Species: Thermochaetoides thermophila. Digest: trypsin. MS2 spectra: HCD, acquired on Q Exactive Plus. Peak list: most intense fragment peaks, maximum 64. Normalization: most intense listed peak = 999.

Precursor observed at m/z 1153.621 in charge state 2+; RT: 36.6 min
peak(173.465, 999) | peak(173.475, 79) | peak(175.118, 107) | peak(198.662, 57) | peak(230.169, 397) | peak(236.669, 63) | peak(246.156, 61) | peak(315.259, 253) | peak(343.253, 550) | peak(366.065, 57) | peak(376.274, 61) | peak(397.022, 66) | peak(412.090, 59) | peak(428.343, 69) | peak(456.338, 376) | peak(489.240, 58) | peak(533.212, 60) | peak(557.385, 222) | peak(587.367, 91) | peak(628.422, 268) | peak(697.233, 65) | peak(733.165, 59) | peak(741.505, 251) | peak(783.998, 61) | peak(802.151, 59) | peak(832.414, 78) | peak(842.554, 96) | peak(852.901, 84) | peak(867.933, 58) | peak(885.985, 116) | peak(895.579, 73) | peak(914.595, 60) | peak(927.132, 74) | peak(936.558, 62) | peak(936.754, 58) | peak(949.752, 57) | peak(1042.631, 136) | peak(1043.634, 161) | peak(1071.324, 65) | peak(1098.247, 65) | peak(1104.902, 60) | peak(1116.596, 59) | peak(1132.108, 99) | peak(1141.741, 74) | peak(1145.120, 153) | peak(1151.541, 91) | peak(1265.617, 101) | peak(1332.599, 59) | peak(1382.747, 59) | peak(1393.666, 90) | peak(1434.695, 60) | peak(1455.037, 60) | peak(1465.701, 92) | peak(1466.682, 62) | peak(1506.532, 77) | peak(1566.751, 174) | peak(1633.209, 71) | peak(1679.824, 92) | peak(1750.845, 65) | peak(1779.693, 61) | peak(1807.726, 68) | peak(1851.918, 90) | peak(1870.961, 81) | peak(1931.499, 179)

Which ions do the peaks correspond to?
175.12 y1, 230.17 tag ion, 246.16 y2, 315.26 a1, 343.25 b1, 428.34 a2, 456.34 b2, 489.24 y4, 557.39 b3, 628.42 b4, 741.51 b5, 832.41 y7, 842.55 b6, 895.58 b7-18, 1042.63 b8, 1043.63 b8 13C, 1145.12 parent-17(2+), 1151.54 y10, 1393.67 y12

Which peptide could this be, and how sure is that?
- (tmt)-IITALTAELSTMTIENEAR 99%

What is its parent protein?
Ribosomal protein s13-like protein (CTHT_0029240, G0S836, Chaetomium thermophilum), residues 52 to 70.

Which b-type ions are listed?
b1, b2, b3, b4, b5, b6 and b8.